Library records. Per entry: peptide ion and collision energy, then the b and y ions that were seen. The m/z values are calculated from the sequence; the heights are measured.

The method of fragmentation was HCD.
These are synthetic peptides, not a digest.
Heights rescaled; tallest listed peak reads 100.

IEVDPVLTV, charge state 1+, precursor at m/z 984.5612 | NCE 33
219.134;10 = y2
243.134;100 = b2
332.218;14 = y3
342.202;14 = b3
431.286;2 = y4
457.229;50 = b4
528.339;44 = y5
554.282;47 = b5
643.366;2 = y6
653.350;41 = b6
766.435;11 = b7

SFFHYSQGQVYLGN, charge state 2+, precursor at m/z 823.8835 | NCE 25
133.061;32 = y1
190.082;46 = y2
235.108;3 = b2
303.166;59 = y3
449.198;6 = b7++
466.230;50 = y4
477.709;1 = b8++
519.235;8 = b4
541.738;45 = b9++
565.298;11 = y5
591.272;89 = b10++
672.804;51 = b11++
682.298;14 = b5
693.357;1 = y6
706.833;4 = y12++
729.346;17 = b12++
750.378;3 = y7
757.857;8 = b13++
769.330;8 = b6
878.437;2 = y8
897.389;14 = b7
954.410;8 = b8
1082.469;56 = b9
1181.537;100 = b10
1344.601;60 = b11
1457.685;11 = b12
1514.706;3 = b13

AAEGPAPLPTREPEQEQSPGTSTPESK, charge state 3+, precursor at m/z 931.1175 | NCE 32
143.081;30 = b2
147.113;3 = y1
234.145;30 = y2
272.124;7 = b3
329.146;11 = b4
426.198;16 = b5
452.225;24 = y9++
460.240;100 = y4
495.741;4 = y10++
497.235;17 = b6
561.288;14 = y5
594.288;2 = b7
648.320;14 = y6
688.320;3 = y13++
707.372;8 = b8
749.368;8 = y7
801.368;2 = y15++
806.389;13 = y8
837.410;2 = b16++
901.439;2 = b17++
903.442;81 = y9
943.940;3 = y17++
944.955;1 = b18++
990.474;28 = y10
994.464;2 = y18++
1042.990;49 = y19++
1099.532;6 = y20++
1118.532;7 = y11
1148.059;61 = y21++
1183.577;8 = y22++
1190.616;5 = b12
1232.104;11 = y23++
1247.575;5 = y12
1260.614;9 = y24++
1375.634;6 = y13
1416.712;5 = b14
1601.729;2 = y15
1673.813;2 = b16